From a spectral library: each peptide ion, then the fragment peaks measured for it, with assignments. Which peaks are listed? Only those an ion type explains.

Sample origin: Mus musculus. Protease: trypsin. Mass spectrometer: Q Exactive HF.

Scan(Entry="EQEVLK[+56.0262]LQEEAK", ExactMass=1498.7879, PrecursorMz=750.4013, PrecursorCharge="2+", peaks=[(1242.687, 17, "y10"), (1113.640, 20, "y9"), (1014.581, 60, "y8"), (901.495, 67, "y7"), (717.376, 60, "y6"), (604.293, 23, "y5"), (586.286, 8, "y5-H2O"), (581.291, 14, "b5-H2O"), (476.234, 21, "y4"), (468.210, 40, "b4-H2O"), (458.227, 10, "y4-H2O"), (426.271, 9, "int(K[+56.0262]LQ)"), (387.150, 27, "b3"), (370.126, 5, "b3-NH3"), (369.140, 94, "b3-H2O"), (347.195, 8, "y3"), (329.181, 15, "y3-H2O"), (298.212, 20, "int(LK[+56.0262])"), (270.218, 7, "int(LK[+56.0262]-CO)"), (258.108, 29, "b2"), (241.082, 16, "b2-NH3"), (240.098, 100, "b2-H2O"), (230.113, 6, "a2"), (218.150, 19, "y2"), (201.125, 8, "y2-NH3"), (147.112, 11, "y1"), (129.102, 13, "y1-H2O")])
Estimated confidence: 0.90

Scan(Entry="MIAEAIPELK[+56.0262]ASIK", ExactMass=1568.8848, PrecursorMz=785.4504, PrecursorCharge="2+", peaks=[(1125.690, 10, "y10"), (1054.647, 15, "y9"), (941.563, 100, "y8"), (602.384, 10, "y5"), (595.343, 12, "int(PELK[+56.0262]A)"), (516.246, 17, "b5"), (471.286, 11, "y8²⁺"), (445.214, 15, "b4"), (418.268, 10, "y4"), (385.207, 18, "int(IAEA)"), (340.183, 13, "int(IPE)"), (316.167, 23, "b3"), (272.124, 31, "int(AEA)"), (245.132, 34, "b2"), (227.102, 12, "int(PE)"), (217.137, 65, "a2"), (201.086, 13, "int(AE)")])
Estimated confidence: 0.90

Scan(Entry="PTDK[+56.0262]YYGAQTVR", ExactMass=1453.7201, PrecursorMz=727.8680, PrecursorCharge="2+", peaks=[(1357.665, 20, "y11"), (1256.632, 43, "y10"), (1141.600, 27, "y9"), (957.478, 90, "y8"), (794.414, 100, "y7"), (661.317, 13, "b5"), (633.326, 14, "a5"), (631.351, 79, "y6"), (574.331, 9, "y5"), (503.293, 7, "y4"), (498.257, 30, "b4"), (470.262, 5, "a4"), (463.216, 8, "int(DK[+56.0262]Y)"), (401.203, 14, "int(TDK[+56.0262])"), (375.236, 9, "y3"), (348.193, 7, "int(K[+56.0262]Y)"), (320.198, 10, "int(K[+56.0262]Y-CO)"), (314.134, 18, "b3"), (300.155, 13, "int(DK[+56.0262])"), (296.124, 10, "b3-H2O"), (274.186, 6, "y2"), (199.108, 17, "b2"), (175.119, 21, "y1"), (171.113, 34, "a2"), (158.092, 4, "y1-NH3")])
Estimated confidence: 0.90

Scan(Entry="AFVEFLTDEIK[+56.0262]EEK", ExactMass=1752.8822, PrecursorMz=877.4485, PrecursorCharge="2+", peaks=[(1436.705, 17, "y11"), (1307.664, 26, "y10"), (1289.639, 10, "y10-H2O"), (1160.610, 42, "y9"), (1047.519, 65, "y8"), (946.469, 25, "y7"), (831.447, 27, "y6"), (702.407, 21, "y5"), (594.295, 9, "b5"), (589.318, 49, "y4"), (459.210, 7, "int(LTDE)"), (447.222, 19, "b4"), (443.213, 11, "int(K[+56.0262]EE)"), (405.199, 12, "y3"), (387.187, 16, "y3-H2O"), (376.187, 26, "int(FVE)"), (346.125, 8, "int(TDE)"), (318.181, 34, "b3"), (276.153, 8, "y2"), (261.161, 9, "int(FL)"), (247.144, 9, "int(FV)"), (233.164, 13, "int(FL-CO)"), (229.118, 37, "int(VE)"), (219.149, 13, "int(FV-CO)"), (219.113, 100, "b2"), (201.123, 8, "int(VE-CO)"), (191.118, 76, "a2")])
Estimated confidence: 0.90